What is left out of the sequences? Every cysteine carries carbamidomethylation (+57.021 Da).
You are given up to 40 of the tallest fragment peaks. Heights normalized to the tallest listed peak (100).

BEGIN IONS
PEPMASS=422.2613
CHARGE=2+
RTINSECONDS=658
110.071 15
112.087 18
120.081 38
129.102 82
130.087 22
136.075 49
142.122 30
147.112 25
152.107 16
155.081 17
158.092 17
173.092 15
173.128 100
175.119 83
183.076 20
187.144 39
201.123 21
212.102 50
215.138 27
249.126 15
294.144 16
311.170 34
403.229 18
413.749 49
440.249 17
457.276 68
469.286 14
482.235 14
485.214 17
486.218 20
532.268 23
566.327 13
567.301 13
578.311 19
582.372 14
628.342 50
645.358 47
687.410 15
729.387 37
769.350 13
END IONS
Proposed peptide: RNVVLSR - high
Modifications: none
Chemical formula: C35H66N14O10
Precursor error: -0.7 ppm
Explained intensity: 23%
Bond coverage: 4 of 6
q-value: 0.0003
Observed mass: 842.508 Da
Residues whose order the peaks leave open: N2-V4
Explained peaks:
imm. R-NH3	112.087
y1-NH3+	158.092
y1+	175.119
precursor-NH3++	413.749
y4-NH3+	457.276
b4+	469.286
b5+	582.372
y6+	687.410

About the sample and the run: The protein sample was treated with trypsin for digestion. Run on Q Exactive, fragmented with HCD.